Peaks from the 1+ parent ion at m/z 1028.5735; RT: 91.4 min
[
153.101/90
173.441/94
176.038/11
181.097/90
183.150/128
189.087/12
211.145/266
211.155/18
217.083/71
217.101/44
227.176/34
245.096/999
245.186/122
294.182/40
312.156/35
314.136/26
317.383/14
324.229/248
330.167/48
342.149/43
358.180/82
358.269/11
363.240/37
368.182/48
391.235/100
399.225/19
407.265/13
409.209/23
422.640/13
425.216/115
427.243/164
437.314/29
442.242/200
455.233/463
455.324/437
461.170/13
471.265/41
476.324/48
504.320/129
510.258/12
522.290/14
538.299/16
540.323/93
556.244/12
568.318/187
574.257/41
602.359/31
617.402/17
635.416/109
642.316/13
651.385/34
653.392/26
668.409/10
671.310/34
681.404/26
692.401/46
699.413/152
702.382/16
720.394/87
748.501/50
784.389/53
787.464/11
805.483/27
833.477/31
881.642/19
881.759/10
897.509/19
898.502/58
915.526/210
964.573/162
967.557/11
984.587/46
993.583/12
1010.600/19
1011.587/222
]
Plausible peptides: {"SELPM(ox)PLLI": "confident, 99%"}
Mods: oxidation on M5
Elemental formula: C47H81N9O14S
Precursor mass error: +3.7 ppm
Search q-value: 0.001
Protein: UDP-N-acetylglucosamine--dolichyl-phosphate N-acetylglucosaminephosphotransferase (DPAGT1, Q9H3H5)
Position in protein: 5-13
Residues whose order the peaks leave open: S1-E2
Assignments: 455.324 is y4; 964.573 is parent-CH4SO; 699.413 is y6; 245.186 is y2; 635.416 is y6-CH4SO; 720.394 is b7-CH4SO; 217.083 is b2; 784.389 is b7; 748.501 is y7-CH4SO; 330.167 is b3; 574.257 is b5; 671.310 is b6; 227.176 is y2-H2O; 833.477 is b8-CH4SO; 602.359 is y5; 437.314 is y4-H2O; 409.209 is b4-H2O; 510.258 is b5-CH4SO; 189.087 is a2; 556.244 is b5-H2O; 358.269 is y3

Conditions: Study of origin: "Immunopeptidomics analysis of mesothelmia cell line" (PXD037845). Origin (species): Homo sapiens. A protease was not used on the sample before the peptides were measured. Data were collected on Orbitrap Fusion.